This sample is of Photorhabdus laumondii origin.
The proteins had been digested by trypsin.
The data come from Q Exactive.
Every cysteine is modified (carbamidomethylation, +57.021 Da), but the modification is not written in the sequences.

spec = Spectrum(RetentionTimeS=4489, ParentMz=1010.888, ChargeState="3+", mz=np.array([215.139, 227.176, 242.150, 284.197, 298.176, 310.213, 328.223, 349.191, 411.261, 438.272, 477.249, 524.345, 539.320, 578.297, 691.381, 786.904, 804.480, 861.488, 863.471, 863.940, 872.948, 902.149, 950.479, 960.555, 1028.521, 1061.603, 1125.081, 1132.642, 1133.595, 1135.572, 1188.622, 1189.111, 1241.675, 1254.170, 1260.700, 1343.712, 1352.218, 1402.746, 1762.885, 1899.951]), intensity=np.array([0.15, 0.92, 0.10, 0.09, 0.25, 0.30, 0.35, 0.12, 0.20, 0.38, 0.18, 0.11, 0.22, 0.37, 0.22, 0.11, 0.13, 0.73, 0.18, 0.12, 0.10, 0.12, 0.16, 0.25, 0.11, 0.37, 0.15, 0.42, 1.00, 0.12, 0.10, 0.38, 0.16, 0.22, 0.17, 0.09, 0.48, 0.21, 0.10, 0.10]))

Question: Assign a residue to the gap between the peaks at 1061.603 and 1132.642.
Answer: The step is 71.039; alanine (A) has residue mass 71.037 and matches it.

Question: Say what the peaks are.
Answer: int IT (215.139), b2 (227.176), int LQ (242.150), int GLI (284.197), int TPV (298.176), b3-H2O (310.213), b3 (328.223), y3 (349.191), int ITPV (411.261), int PVLQ (438.272), y5 (477.249), b5 (524.345), y6 (578.297), y7 (691.381), y9 (861.488), y17-H2O++ (872.948), y18++ (950.479), y10 (960.555), y20++ (1028.521), y11 (1061.603), y22-NH3++ (1125.081), y12 (1132.642), y22++ (1133.595), y23-H2O++ (1188.622), y23-NH3++ (1189.111), y24++ (1254.170), y13 (1260.700), y26-NH3++ (1343.712), y26++ (1352.218), y27++ (1402.746), y17 (1762.885), y18 (1899.951)

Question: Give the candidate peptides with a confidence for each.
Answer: IITPVLQPIGVHSDNWQATVGLITGAMAK
P(correct): 99%

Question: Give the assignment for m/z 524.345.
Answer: Peak at m/z 524.345, assigned b5: the first 5 residues (IITPV), charge 1+.

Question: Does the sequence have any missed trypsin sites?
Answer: No missed cleavages.